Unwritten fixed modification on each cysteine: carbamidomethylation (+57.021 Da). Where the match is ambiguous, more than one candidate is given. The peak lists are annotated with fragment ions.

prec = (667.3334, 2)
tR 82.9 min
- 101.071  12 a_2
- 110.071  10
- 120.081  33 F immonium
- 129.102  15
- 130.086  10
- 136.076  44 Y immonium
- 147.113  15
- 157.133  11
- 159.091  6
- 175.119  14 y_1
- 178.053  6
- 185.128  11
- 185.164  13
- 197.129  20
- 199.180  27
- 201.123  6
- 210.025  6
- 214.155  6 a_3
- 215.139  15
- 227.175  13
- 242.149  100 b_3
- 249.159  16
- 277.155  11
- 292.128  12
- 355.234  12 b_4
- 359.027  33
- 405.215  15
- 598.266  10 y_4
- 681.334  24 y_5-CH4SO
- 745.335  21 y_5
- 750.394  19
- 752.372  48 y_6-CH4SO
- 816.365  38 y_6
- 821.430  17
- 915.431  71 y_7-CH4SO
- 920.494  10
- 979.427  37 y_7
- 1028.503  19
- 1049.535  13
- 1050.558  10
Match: GAILYAFEM[Oxidation]FR 99%
Mods: oxidation on M9 | Chemical formula: C63H92N14O16S | Calculated mass: 1332.6536 Da | Precursor error: -1.0 ppm | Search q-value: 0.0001 | Order taken from the database: G1-I3, E8-F10

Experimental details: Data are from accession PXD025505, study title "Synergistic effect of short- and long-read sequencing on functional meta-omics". The study compares short-read, long-read and hybrid metagenomic assemblies for gene and protein prediction. For one human fecal sample from a healthy volunteer, metatranscriptomic and metaproteomic data were used to check the metagenome-based protein predictions. The single metaproteomic run is searched against the predicted protein databases. Sample conditions: organism: human gut metagenome; material: feces; clinical group: healthy; extract: protein fraction from sequential DNA/RNA/protein extraction, in-gel tryptic digest. Proteolysis: trypsin. Spectra were acquired on Q Exactive HF.